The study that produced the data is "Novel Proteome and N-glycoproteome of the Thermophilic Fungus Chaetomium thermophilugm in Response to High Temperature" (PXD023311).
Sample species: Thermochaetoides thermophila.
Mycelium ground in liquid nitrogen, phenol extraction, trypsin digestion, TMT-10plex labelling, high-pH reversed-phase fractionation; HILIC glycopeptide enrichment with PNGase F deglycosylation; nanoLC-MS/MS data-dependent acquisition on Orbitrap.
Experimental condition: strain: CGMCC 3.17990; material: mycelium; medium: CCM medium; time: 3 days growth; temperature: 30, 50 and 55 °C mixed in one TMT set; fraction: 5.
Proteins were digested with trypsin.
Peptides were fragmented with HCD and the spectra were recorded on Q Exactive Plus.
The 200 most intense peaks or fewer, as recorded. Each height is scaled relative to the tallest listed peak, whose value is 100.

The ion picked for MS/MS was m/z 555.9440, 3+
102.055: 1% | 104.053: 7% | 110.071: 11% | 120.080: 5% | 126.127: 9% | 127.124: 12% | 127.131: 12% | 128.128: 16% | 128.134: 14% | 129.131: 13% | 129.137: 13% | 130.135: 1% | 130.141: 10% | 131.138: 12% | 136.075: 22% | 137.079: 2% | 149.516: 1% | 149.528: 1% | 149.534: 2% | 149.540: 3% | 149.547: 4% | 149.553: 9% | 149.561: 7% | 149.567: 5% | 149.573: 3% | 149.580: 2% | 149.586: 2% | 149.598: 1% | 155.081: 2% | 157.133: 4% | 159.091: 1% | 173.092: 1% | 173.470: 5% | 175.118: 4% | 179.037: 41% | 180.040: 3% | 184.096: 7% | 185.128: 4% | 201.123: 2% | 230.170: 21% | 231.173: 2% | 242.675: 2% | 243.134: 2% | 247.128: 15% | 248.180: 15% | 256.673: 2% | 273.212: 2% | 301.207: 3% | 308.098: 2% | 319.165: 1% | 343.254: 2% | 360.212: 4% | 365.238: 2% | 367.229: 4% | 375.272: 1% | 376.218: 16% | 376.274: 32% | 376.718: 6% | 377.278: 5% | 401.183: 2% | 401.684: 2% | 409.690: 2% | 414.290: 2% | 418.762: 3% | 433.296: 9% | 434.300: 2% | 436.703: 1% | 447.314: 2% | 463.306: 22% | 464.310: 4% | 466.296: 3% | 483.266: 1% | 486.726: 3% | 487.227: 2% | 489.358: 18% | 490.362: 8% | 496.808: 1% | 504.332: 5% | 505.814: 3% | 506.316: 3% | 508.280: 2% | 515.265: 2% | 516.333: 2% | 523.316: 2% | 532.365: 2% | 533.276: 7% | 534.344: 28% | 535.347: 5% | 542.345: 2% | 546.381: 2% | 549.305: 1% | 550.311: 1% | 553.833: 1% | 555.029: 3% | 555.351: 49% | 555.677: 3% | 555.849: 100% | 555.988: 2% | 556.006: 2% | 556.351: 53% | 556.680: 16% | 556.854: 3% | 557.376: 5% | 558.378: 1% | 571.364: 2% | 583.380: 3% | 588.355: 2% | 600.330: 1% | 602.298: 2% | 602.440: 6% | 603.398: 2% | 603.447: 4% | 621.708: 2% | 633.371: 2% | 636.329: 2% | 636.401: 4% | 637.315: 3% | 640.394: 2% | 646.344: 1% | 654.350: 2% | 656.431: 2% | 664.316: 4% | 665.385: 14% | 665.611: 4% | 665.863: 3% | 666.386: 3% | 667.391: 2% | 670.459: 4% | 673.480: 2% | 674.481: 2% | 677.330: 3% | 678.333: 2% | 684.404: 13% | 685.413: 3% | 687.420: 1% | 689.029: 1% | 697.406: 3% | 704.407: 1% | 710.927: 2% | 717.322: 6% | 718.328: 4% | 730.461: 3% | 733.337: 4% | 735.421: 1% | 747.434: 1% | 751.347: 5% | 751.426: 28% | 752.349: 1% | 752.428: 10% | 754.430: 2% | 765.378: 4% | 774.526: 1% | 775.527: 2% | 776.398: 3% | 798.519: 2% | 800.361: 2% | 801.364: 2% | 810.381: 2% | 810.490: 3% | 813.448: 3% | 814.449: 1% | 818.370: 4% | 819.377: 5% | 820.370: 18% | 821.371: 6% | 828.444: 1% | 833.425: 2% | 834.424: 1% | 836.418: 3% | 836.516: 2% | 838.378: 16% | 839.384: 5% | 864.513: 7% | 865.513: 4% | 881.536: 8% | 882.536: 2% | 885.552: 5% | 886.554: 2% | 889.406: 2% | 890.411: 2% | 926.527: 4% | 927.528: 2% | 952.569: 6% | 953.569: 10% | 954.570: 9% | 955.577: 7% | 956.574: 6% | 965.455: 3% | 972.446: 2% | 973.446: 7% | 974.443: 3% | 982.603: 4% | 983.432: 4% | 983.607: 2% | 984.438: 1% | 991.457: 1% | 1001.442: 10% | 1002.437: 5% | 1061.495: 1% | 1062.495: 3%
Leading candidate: (tmt)-DTSMSSYMASK(tmt) (secure)
Modifications: a TMT 6/10/11-plex tag on the N-terminus and a TMT 6/10/11-plex tag on K11
Precursor mass error: -3.2 ppm
Explained intensity: 32%
Cleavages seen: 8 of 10
Protein: Heat shock protein hsp90-like protein (CTHT_0068330, G0SH15)
Location: 601-611
Protein's organism: Chaetomium thermophilum
Precursor neutral mass: 1664.810 Da
Residues the ladder does not order: D1-S3
Ions assigned: 376.274: y1; 534.344: y3; 463.306: y2; 136.075: Imm-Y; 230.170: tag ion; 820.370: b6-H2O; 128.128: tag reporter; 838.378: b6; 128.134: tag reporter; 665.385: y4; 129.137: tag reporter; 129.131: tag reporter; 131.138: tag reporter; 127.124: tag reporter; 127.131: tag reporter; 130.141: tag reporter; 1001.442: b7; 126.127: tag reporter; 973.446: a7; 104.053: Imm-M; 533.276: b3; 821.371: b6-H2O 13C; 839.384: b6 13C; 1002.437: b7 13C; 751.347: b5; 377.278: y1 13C; 535.347: y3 13C; 664.316: b4; 464.310: y2 13C; 733.337: b5-H2O; 983.432: b7-H2O; 974.443: a7 13C; 666.386: y4 13C; 515.265: b3-H2O; 516.333: y3-H2O; 667.391: y4 13C2; 137.079: Imm-Y 13C; 810.381: a6; 231.173: tag ion 13C; 984.438: b7-H2O 13C; 130.135: tag reporter; 752.349: b5 13C; 828.444: y5